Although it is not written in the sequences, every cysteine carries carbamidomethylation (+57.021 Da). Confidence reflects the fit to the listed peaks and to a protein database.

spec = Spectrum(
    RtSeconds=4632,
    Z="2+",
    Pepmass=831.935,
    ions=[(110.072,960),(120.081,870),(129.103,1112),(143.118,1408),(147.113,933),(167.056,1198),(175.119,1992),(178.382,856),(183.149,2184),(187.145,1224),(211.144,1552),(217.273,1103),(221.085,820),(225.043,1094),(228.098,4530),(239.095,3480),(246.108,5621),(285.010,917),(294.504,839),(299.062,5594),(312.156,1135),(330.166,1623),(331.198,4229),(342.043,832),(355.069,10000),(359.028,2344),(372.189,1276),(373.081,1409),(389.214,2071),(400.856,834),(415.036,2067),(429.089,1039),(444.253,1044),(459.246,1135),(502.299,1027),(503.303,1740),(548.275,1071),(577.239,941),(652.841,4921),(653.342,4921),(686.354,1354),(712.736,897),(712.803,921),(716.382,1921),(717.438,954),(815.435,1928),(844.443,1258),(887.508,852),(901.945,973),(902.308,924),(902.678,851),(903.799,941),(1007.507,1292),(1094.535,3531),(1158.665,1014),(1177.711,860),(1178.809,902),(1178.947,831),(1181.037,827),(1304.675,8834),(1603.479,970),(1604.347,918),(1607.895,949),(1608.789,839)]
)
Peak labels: y1 at 175.119, y3 at 459.246, y6 at 716.382, y7 at 844.443, y8 at 1007.507, y9 at 1094.535, y11 at 1304.675, y11++ at 652.841, b3 at 246.108, b3-H2O at 228.098, Imm-H at 110.072, Imm-F at 120.081, y11++ 13C at 653.342
First choice: TSGIPLSYQGSIFHR
Probability: 0.99
Mods: none | Chemical formula: C75H115N21O22 | Explained intensity: 35% | Cleavages seen: 8 of 14 | Measured neutral mass: 1661.855 Da

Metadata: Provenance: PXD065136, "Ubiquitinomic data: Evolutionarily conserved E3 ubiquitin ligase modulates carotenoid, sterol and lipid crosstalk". Sampled organism(s): Phaffia rhodozyma. The peptides result from digestion with trypsin. Instrument: Q Exactive HF-X; fragmentation: HCD.